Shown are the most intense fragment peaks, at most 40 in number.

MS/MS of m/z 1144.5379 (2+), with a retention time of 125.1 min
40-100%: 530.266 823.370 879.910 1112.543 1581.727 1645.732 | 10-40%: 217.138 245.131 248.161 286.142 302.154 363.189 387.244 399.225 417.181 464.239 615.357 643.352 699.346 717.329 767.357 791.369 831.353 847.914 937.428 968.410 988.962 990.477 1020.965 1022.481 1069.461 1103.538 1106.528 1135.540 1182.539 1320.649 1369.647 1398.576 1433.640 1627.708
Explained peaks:
* 831.353 = y(7)
* 968.410 = y(8)
* 1069.461 = y(9)
* 1182.539 = y(10)
* 1433.640 = y(13)
* 717.329 = y(13) 2+
* 1645.732 = y(15)
* 823.370 = y(15) 2+
* 879.910 = y(16) 2+
* 937.428 = y(17) 2+
* 1022.481 = y(19) 2+
* 245.131 = b(2)
* 302.154 = b(3)
* 530.266 = b(5)
* 643.352 = b(6)
* 1106.528 = b(11)
* 1320.649 = b(13)
* 1627.708 = y(15)-H2O
* 217.138 = a(2)
* 615.357 = a(6)
* 1135.540 = prec-H2O 2+
* 286.142 = internal GLD
* 399.225 = internal GLDL
* 417.181 = internal MGLD
Best hit: IMGLDLPDGGHLTHGYM[Dioxidation]SDVK (confidence 85%)
Elemental formula: C98H154N26O33S2 | Calculated monoisotopic mass: 2287.0613 Da | Mass error: -0.0 ppm | Matched intensity: 63% | Cleavages seen: 10 of 20 | Measured neutral mass: 2287.061 Da | Order not fixed by the main ion series: I1-M2, P7-D8, G9-H11, G15-K21

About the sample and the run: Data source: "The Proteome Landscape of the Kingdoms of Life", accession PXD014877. Digestion: trypsin. MS2 spectra: HCD, acquired on Q Exactive.